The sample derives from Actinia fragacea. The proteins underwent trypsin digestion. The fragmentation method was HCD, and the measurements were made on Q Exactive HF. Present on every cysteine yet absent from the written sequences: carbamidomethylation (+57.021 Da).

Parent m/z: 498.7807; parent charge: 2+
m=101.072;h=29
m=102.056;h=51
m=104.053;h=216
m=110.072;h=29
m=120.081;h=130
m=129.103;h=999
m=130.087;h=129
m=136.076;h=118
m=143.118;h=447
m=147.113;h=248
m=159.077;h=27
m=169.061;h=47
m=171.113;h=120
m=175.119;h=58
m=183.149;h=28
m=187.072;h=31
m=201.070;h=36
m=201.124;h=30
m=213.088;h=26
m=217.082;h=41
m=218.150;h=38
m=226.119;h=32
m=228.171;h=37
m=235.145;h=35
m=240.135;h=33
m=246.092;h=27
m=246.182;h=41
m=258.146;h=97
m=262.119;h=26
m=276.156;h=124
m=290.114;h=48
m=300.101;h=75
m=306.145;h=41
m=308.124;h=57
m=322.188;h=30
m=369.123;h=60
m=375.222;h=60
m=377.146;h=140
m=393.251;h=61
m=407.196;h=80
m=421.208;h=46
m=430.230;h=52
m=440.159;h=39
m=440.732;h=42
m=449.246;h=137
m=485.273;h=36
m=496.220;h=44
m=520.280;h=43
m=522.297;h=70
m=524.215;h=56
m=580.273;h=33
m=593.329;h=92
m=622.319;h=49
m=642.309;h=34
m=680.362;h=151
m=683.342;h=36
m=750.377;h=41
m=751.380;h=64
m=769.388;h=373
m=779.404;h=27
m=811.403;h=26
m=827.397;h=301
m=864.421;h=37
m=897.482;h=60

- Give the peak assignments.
  120.081 [immonium F], 129.103 [y1-H2O+], 130.087 [y1-NH3+], 147.113 [y1+], 228.171 [b2+], 246.182 [y2+], 377.146 [FND internal], 393.251 [y3+], 440.732 [y7-NH3++], 449.246 [y7++], 524.215 [FNDF internal], 622.319 [y5+], 751.380 [b6+], 769.388 [y6+], 897.482 [y7+]

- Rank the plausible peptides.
  1) VKFNDFVK - almost certain, 99%

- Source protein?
  Calmodulin-like protein 12 (LOC116305655, A0A6P8IVY0, Actinia tenebrosa), residues 317 to 324.

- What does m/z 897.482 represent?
  The peak at m/z 897.482 is assigned to y7+, which represents the last 7 residues (KFNDFVK), charge 1+.

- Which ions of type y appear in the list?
  y1, y2, y3, y5, y6 and y7.